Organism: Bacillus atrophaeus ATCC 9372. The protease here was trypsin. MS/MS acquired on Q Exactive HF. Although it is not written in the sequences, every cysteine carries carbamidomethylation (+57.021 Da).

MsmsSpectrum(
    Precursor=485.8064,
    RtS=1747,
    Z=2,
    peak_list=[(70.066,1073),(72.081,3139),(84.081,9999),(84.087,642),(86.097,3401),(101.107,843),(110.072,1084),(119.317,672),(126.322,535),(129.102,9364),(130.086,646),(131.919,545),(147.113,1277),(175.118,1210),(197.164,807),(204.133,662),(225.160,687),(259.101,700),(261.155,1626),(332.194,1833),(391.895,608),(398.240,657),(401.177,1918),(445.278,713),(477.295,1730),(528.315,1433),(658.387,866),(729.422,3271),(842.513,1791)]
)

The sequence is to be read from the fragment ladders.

Precursor m/z 485.8064, charge 2+, neutral mass 969.598 Da.

y series, C-terminal end first, starting from the mass of water plus a proton (19.018):
y1 147.113: +128.095 = K
y2 204.133: +57.020 = G
y3 261.155: +57.022 = G
y4 332.194: +71.039 = A
y5 445.278: +113.084 = L/I
y7 658.387: +213.109 = perhaps G + R, or N + V (order unknown)
y8 729.422: +71.035 = A
y9 842.513: +113.091 = L/I
From the last y ion up to MH+: 128.09 = K

These steps get as far as KLA[gap 213.109]LAGGK, leaving the gaps open. Each L may be isoleucine.

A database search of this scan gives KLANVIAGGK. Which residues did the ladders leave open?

The gap of 213.109 is NV, calculated 213.111.
The whole peptide comes to 969.597 Da, against 969.598 measured.

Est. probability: 99%
Peak assignments: 72.08 (V immonium) | 84.08 (K-17 immonium) | 86.10 (L/I immonium) | 101.11 (a1) | 129.10 (y1-18) | 130.09 (y1-17) | 147.11 (y1) | 204.13 (y2) | 225.16 (b2-17) | 261.16 (y3) | 332.19 (y4) | 398.24 (int(LANV)) | 445.28 (y5) | 477.30 (precursor-17(2+)) | 658.39 (y7) | 729.42 (y8) | 842.51 (y9)